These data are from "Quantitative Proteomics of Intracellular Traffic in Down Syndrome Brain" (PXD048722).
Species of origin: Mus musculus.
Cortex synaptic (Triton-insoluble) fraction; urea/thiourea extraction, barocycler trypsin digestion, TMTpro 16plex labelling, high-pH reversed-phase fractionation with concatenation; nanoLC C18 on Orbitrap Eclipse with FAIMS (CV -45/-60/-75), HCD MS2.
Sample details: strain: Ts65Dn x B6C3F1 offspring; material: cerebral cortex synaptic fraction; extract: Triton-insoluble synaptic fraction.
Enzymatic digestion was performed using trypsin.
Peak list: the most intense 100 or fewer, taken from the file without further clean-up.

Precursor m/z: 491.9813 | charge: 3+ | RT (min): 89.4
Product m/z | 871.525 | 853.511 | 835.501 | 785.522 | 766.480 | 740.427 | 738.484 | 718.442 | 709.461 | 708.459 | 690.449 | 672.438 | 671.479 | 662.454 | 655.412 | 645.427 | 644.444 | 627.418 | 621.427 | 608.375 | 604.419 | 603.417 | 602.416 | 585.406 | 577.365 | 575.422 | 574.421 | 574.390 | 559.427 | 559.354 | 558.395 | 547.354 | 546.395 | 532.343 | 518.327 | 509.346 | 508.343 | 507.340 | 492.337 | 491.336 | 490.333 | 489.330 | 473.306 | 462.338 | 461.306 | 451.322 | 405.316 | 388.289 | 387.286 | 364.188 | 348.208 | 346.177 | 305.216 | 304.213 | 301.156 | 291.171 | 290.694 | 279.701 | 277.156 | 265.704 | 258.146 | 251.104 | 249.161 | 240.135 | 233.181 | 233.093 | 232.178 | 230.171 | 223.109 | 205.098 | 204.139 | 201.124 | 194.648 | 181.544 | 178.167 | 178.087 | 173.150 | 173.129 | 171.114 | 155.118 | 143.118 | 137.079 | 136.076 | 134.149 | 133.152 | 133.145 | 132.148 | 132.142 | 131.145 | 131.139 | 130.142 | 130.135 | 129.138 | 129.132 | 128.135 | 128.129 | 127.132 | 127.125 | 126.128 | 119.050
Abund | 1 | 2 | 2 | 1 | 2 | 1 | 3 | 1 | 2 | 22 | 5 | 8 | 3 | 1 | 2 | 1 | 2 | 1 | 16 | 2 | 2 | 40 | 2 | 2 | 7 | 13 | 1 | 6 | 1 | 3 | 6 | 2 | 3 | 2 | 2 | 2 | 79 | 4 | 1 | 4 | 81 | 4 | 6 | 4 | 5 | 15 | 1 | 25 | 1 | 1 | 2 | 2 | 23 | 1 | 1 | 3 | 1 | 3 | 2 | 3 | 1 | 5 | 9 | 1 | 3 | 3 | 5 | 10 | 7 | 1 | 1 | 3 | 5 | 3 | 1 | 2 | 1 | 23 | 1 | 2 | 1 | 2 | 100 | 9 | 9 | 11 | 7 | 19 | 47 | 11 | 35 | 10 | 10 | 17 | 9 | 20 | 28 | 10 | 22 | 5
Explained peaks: tag reporter = 126.128, tag reporter = 127.125, tag reporter = 127.132, tag reporter = 128.129, tag reporter = 128.135, tag reporter = 129.132, tag reporter = 129.138, tag reporter = 130.135, tag reporter = 130.142, tag reporter = 131.139, tag reporter = 131.145, tag reporter = 132.142, tag reporter = 132.148, tag reporter = 133.145, tag reporter = 133.152, tag reporter = 134.149, Imm-Y = 136.076, Imm-Y iso1 = 137.079, internal LG-CO = 143.118, internal LG = 171.114, internal SL-CO = 173.129, internal SL = 201.124, internal YS-CO = 223.109, internal YS-H2O = 233.093, internal SLG-H2O = 240.135, internal LY-CO = 249.161, internal YS = 251.104, internal SLG = 258.146, internal LY = 277.156, tag ion = 305.216, internal LYS-H2O = 346.177, internal LYS = 364.188, y1 = 451.322, a2 = 462.338, b2-NH3 = 473.306, b2 = 490.333, b2 iso1 = 491.336, b2 iso2 = 492.337, y2 = 508.343, y2 iso1 = 509.346, internal K(+304.21)L = 546.395, a3 = 575.422, b3-H2O = 585.406, b3 = 603.417, b3 iso1 = 604.419, y3 = 621.427, y4-H2O = 690.449, y4 = 708.459, internal K(+304.21)LY = 709.461, a4 = 738.484, b4 = 766.480, b5-H2O = 835.501, b5 = 853.511, y5 = 871.525
Sequences that fit:
#1 GK(+304.21)LYSLGK(+304.21) (prob. 99%)
Modified residues: a TMTpro tag on K2 and a TMTpro tag on K8
Chemical formula: C56[13C]14H118N12[15N]4O17
Explained intensity: 84%
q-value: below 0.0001
Source protein: 2',3'-cyclic-nucleotide 3'-phosphodiesterase (Cnp, P16330)
Taxon: Mus musculus
Order taken from the database: G1-K2